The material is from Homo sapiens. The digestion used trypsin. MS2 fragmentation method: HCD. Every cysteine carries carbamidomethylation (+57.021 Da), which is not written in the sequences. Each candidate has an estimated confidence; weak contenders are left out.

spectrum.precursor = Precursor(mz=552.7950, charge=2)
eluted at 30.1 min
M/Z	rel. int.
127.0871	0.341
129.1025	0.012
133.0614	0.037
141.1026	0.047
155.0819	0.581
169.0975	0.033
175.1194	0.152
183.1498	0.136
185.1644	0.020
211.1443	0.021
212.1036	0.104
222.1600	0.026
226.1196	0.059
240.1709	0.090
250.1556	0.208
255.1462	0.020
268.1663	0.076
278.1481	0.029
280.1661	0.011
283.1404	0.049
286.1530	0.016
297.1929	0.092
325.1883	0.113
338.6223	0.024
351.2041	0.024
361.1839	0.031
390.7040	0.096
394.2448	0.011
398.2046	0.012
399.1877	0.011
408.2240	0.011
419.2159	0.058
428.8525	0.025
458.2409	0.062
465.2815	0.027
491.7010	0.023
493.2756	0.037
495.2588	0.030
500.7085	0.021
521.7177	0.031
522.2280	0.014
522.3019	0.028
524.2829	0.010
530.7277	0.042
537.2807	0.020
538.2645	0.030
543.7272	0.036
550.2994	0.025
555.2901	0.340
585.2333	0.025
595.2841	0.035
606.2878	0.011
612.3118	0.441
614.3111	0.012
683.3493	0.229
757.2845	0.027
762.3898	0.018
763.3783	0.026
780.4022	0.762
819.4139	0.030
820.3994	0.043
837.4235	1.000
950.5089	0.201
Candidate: GPIGPAGPPGER (confidence 99%)
PTMs: none; Monoisotopic mass: 1103.5724 Da; Mass error: +2.8 ppm; Matched intensity: 90%; Bonds covered: 10 of 11; From protein: Collectin-12 (COLEC12, Q5KU26); Protein positions: 485-496; Protein's organism: Homo sapiens; Neutral mass: 1103.575 Da; Order not shown by the fragments: G10-E11
Ion assignments: 175.1194 y1; 361.1839 y3; 458.2409 y4; 555.2901 y5; 612.3118 y6; 683.3493 y7; 780.4022 y8; 390.7040 y8^2+; 837.4235 y9; 419.2159 y9^2+; 950.5089 y10; 524.2829 y11^2+; 155.0819 b2; 268.1663 b3; 325.1883 b4; 493.2756 b6; 550.2994 b7; 286.1530 y2-18; 537.2807 y5-18; 538.2645 y5-17; 595.2841 y6-17; 762.3898 y8-18; 763.3783 y8-17; 819.4139 y9-18; 820.3994 y9-17; 250.1556 b3-18; 127.0871 a2; 240.1709 a3; 297.1929 a4; 465.2815 a6; 522.3019 a7; 141.1026 internal-PA-28; 169.0975 internal-PA; 183.1498 internal-PI-28; 211.1443 internal-PI; 226.1196 internal-GPA; 283.1404 internal-GPAG